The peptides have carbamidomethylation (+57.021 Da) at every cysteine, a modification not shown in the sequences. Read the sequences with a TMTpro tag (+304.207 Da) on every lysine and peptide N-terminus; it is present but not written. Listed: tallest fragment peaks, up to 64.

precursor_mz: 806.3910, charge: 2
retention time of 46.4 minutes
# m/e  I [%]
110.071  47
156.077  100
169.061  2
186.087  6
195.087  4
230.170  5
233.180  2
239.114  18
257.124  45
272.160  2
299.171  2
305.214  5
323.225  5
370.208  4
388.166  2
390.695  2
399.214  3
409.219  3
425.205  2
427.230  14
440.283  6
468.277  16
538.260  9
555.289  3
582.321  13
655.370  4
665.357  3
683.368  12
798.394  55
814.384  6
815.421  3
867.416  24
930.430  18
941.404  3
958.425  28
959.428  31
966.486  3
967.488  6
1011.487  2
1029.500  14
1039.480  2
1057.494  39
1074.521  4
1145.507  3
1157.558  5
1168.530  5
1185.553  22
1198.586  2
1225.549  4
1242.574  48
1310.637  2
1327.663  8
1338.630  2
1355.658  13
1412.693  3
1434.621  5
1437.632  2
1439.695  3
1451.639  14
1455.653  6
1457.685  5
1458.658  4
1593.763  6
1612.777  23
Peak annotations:
  110.071 H immonium
  156.077 y1
  186.087 internal-QG
  239.114 y2-H2O
  257.124 y2
  272.160 internal-GLT
  299.171 internal-QGL
  305.214 cleaved tag
  370.208 y3
  388.166 internal-CVQ
  409.219 y4-H2O
  427.230 y4
  440.283 a1
  468.277 b1
  538.260 y5-NH3
  555.289 y5
  582.321 b2
  655.370 a3
  665.357 b3-H2O
  683.368 b3
  798.394 b4
  814.384 y7
  930.430 a5
  941.404 b5-NH3
  958.425 b5
  959.428 b5+i
  1029.500 a6
  1039.480 b6-H2O
  1057.494 b6
  1157.558 a7
  1168.530 b7-NH3
  1185.553 b7
  1225.549 b8-NH3
  1242.574 b8
  1327.663 a9
  1338.630 b9-NH3
  1355.658 b9
Top candidate: YNTDCVQGLTH
ID confidence: 99%
Elemental formula: C62[13C]7H107N17[15N]2O23S
Bond coverage: 10 of 10
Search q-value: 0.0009
Source protein: Sodium/potassium-transporting ATPase subunit alpha-3 (Atp1a3, P06687)
Organism: Rattus norvegicus
Neutral mass: 1610.767 Da
Cleavage: one end was not made by the enzyme
Residues whose order the peaks leave open: none

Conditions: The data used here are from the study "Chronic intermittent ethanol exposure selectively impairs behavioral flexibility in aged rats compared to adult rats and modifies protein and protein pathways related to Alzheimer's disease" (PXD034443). The sample was prepared from Rattus norvegicus. Sample details: material: hippocampus; time: young adult (8 weeks old at start); tmt mix: ethanol gavage and water gavage rats; fraction: 17. Proteins were cut into peptides with trypsin. Spectra were acquired on Q Exactive HF.